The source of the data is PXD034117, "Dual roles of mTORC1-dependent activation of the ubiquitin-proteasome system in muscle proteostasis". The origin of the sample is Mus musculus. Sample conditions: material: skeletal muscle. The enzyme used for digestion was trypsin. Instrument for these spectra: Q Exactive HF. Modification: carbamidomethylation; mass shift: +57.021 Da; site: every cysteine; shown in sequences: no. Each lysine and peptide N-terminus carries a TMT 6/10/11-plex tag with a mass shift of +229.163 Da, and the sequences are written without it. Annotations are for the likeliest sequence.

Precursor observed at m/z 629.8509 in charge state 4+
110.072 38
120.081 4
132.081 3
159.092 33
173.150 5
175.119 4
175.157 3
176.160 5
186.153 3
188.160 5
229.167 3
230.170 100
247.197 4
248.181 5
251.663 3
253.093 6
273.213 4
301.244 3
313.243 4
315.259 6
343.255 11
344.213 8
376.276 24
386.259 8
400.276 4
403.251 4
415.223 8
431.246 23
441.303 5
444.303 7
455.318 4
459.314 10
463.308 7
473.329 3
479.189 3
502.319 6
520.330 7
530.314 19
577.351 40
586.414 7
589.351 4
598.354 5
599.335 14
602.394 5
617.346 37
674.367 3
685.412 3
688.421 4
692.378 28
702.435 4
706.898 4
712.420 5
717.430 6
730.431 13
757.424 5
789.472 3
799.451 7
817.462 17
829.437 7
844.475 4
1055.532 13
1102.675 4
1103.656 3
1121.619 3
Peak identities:
230.170 → tag ion
577.351 → y4+
110.072 → Imm-H
617.346 → b4+
159.092 → Imm-W
692.378 → y5+
376.276 → y1+
431.246 → b2+
530.314 → b3+
817.462 → b6+
599.335 → b4-H2O+
730.431 → b5+
1055.532 → y8+
459.314 → TK internal
344.213 → b1+
415.223 → y6++
829.437 → y6+
520.330 → y3+
799.451 → b6-H2O+
463.308 → y2+
502.319 → a3+
253.093 → HD internal
712.420 → b5-H2O+
757.424 → y10++
441.303 → TK-H2O internal
706.898 → y9++
702.435 → a5+
403.251 → a2+
589.351 → a4+
844.475 → b11++
455.318 → KP internal
479.189 → PEHD internal
685.412 → TKPE internal
251.663 → y3-H2O++
674.367 → y5-H2O+
789.472 → a6+
Likeliest peptide: NSVSLSWTKPEHDGGSK
Confidence in the match: 0.99
Mods: only the fixed ones; Molecular formula: C102[13C]12H181N26[15N]3O34; Calculated mass: 2515.3639 Da; Bonds covered: 15 of 16; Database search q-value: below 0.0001; Precursor neutral mass: 2515.374 Da; Order taken from the database: P10-E11